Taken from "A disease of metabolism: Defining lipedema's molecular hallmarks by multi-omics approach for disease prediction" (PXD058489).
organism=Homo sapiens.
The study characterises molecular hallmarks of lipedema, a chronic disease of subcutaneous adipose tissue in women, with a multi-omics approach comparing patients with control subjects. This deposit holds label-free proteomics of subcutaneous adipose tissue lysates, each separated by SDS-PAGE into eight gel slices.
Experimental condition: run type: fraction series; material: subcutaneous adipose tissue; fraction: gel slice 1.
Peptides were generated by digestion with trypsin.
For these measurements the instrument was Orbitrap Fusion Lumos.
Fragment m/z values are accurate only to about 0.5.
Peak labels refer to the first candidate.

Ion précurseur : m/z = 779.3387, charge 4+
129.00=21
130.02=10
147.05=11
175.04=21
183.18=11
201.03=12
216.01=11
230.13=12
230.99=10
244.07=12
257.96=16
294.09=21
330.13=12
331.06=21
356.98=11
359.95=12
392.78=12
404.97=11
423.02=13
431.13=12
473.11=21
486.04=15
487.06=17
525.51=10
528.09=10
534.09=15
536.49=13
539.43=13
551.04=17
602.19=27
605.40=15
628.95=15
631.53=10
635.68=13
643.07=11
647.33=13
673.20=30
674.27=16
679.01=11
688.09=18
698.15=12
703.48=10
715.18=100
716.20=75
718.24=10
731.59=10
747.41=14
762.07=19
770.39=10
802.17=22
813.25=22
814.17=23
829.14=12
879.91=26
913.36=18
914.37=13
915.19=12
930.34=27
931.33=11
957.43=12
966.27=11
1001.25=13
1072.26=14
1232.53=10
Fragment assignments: 175.04 -> y1, 359.95 -> y3, 473.11 -> y4, 602.19 -> y5, 673.20 -> y6, 802.17 -> y7, 930.34 -> y8, 1001.25 -> y9, 528.09 -> b4, 813.25 -> b14++, 129.00 -> a1, 1072.26 -> b9 or y10, 674.27 -> y6 iso1, 931.33 -> y8 iso1
Matches:
1) RKQDDADQDM[Oxidation]M[Oxidation]MAGMASQAAQEAEINAR, probability 30%
2) RKQDDADQDM[Oxidation]MM[Oxidation]AGMASQAAQEAEINAR, probability 30%
3) RKQDDADQDMM[Oxidation]M[Oxidation]AGMASQAAQEAEINAR, probability 30%
The site of the modification is ambiguous.
Source protein: Laminin subunit gamma-1 (LAMC1, P11047)
Protein positions: 1477-1504